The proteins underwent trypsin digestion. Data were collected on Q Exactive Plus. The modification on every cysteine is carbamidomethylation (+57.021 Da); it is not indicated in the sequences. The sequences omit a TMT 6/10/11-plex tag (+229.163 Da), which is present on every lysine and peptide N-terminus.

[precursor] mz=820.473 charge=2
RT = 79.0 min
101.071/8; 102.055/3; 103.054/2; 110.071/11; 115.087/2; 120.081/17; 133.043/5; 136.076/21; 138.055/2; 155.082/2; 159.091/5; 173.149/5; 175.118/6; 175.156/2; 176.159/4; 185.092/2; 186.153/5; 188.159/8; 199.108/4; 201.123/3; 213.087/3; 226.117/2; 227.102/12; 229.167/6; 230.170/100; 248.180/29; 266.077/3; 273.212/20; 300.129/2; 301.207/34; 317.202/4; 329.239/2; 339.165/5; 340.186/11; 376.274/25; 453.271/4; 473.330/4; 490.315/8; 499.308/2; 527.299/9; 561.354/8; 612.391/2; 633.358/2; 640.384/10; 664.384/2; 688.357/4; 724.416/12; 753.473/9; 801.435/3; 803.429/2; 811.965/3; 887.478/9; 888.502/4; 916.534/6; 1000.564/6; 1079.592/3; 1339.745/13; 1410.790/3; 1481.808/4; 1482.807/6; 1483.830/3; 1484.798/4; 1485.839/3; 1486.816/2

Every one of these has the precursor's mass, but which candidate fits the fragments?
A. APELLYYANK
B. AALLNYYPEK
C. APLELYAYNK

Answer: A
Matched b and y ions: 13 for A, 3 for B and 10 for C.

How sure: confident, 99%
Peaks accounted for: 102.06 (immonium E), 136.08 (immonium Y), 230.17 (cleaved tag), 273.21 (a1), 301.21 (b1), 340.19 (int PEL), 376.27 (y1), 453.27 (int PELL), 490.32 (y2), 499.31 (a3), 527.30 (b3), 561.35 (y3), 612.39 (a4), 640.38 (b4), 724.42 (y4), 753.47 (b5), 811.97 (p-NH3²⁺), 887.48 (y5), 916.53 (b6), 1000.56 (y6), 1079.59 (b7), 1339.75 (y9)